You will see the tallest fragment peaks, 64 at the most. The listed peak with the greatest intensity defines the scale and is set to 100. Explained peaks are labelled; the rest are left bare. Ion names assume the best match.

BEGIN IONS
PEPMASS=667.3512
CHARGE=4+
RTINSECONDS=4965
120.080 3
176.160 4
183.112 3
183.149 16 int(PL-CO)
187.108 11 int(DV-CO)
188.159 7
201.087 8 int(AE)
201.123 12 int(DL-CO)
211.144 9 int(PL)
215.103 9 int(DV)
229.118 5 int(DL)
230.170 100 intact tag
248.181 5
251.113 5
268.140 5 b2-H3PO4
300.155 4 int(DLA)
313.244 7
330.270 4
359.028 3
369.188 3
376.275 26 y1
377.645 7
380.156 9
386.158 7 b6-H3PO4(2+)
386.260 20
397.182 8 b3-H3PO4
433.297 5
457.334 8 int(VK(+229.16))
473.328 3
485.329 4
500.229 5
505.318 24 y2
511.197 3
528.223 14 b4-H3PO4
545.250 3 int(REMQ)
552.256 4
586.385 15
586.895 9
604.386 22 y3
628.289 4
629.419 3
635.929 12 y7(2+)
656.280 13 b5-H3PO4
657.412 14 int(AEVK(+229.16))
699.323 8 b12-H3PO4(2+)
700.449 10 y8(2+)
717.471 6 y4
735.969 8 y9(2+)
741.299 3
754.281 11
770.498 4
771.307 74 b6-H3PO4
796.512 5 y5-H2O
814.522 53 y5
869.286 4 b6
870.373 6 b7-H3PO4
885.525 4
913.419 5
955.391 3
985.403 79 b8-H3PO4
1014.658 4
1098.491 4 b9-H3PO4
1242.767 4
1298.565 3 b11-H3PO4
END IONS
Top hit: (+42.01)-S(+79.97)REMQDVDLAEVK(+229.16)PLVEK(+229.16) (prob. 99%)
Modified residues: acetylation on the N-terminus, phosphorylation on S1, a TMT 6/10/11-plex tag on K13 and a TMT 6/10/11-plex tag on K18
Chemical formula: C107[13C]8H195N26[15N]2O39PS
Monoisotopic mass: 2665.3804 Da
Error: -1.7 ppm
Backbone bonds with an ion: 9 of 17
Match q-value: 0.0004
Protein: Protein NDRG1 (NDRG1, Q92597)
Position in protein: 2-19
Organism: Homo sapiens

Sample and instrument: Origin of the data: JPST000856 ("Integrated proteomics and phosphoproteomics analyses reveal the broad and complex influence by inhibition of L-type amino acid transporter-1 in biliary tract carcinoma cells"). The sample material stems from Homo sapiens. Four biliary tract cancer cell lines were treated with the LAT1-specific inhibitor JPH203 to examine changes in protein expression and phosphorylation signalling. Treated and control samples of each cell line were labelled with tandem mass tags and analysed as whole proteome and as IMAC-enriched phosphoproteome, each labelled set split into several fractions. Sample conditions: strain: KKU-213; material: biliary tract cancer cells; extract: IMAC phosphopeptide enrichment. Digestion: trypsin. Instrument | Q Exactive.